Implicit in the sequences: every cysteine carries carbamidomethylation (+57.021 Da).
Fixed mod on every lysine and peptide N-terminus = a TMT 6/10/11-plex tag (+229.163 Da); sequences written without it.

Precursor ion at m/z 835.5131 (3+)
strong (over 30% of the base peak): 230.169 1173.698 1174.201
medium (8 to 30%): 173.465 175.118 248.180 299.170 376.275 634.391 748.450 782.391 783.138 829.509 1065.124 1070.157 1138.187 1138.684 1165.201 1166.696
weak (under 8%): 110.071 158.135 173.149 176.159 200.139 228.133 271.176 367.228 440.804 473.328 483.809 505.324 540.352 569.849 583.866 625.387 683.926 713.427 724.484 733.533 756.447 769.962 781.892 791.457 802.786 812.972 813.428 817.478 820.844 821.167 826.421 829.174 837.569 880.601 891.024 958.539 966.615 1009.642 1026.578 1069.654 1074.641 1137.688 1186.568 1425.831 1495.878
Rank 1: HKLEISTVEEFKK [confident]
Mods: only the fixed ones
Chemical formula: C104[13C]16H198N22[15N]4O30
Calculated mass: 2503.5185 Da
Mass error: -0.4 ppm
Explained intensity: 41%
Bond coverage: 12 of 12
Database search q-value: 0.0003
From protein: T-complex protein 1 subunit epsilon (CTHT_0044220, G0S918)
Protein positions: 270-282
Residues whose order the peaks leave open: none
What each peak is:
376.28 → y1
733.53 → y2
880.60 → y3
440.80 → y3^2
1009.64 → y4
505.32 → y4^2
1138.68 → y5
569.85 → y5^2
1425.83 → y8
769.96 → y9^2
891.02 → y11^2
1069.65 → y12^2
367.23 → b1
724.48 → b2
837.57 → b3
966.62 → b4
483.81 → b4^2
540.35 → b5^2
583.87 → b6^2
634.39 → b7^2
683.93 → b8^2
1495.88 → b9
748.45 → b9^2
812.97 → b10^2
1065.12 → b12^2
625.39 → b7-H2O^2
829.51 → precursor-H2O^3
110.07 → imm(H)
230.17 → intact tag
1070.16 → y12^2+i

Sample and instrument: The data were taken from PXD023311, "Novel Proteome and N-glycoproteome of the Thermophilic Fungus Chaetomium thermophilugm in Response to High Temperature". Source species: Thermochaetoides thermophila. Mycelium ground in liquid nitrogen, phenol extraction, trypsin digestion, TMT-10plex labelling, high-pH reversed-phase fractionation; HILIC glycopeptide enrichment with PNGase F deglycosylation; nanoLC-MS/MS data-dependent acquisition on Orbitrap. Conditions of this sample: strain: CGMCC 3.17990; material: mycelium; medium: CCM medium; time: 3 days growth; temperature: 30, 50 and 55 °C mixed in one TMT set; fraction: 11. Protease: trypsin. Spectra from Q Exactive Plus, fragmentation method HCD.